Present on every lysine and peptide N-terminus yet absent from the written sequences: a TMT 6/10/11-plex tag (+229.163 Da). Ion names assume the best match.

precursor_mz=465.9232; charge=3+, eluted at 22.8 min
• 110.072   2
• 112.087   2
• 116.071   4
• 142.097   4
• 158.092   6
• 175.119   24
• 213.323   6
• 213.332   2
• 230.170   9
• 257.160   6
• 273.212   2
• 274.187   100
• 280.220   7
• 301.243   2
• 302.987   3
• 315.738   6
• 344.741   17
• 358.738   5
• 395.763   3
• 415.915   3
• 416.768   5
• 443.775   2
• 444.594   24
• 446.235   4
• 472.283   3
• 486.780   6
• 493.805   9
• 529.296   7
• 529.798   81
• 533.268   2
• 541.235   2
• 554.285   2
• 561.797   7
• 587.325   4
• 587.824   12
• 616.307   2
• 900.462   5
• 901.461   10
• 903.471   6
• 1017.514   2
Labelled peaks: y1 +R = 175.119; y2 +V = 274.187; y4 +GD = 446.235; y5 +S = 533.268; b2++ +KE = 358.738; b6++ = 561.797; y1-NH3 = 158.092; y2-NH3 = 257.160; y6-CH4SO = 616.307; parent-CH4SO+++ = 444.594; immonium R-NH3 = 112.087; whole tag = 230.170
Suggested sequence: KEM[+15.9949]SGDVR
Posterior probability: 99%
Mods: oxidation on M3; Calculated monoisotopic mass: 1394.7593 Da; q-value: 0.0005; Protein match: Annexin (ANXA6, F6W787); Location: 574-581; Residues the ladder does not order: K1-E2, G5-D6

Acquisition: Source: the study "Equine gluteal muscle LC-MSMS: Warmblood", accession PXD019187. The sample originates from Equus caballus. Conditions of this sample: strain: Warmblood; material: gluteus medius muscle; mixed groups: myofibrillar myopathy and control horses in one TMT10 set; extract: RIPA buffer protein extract, tryptic peptides. Digestion of the proteins employed trypsin. Analysis was carried out on Q Exactive HF.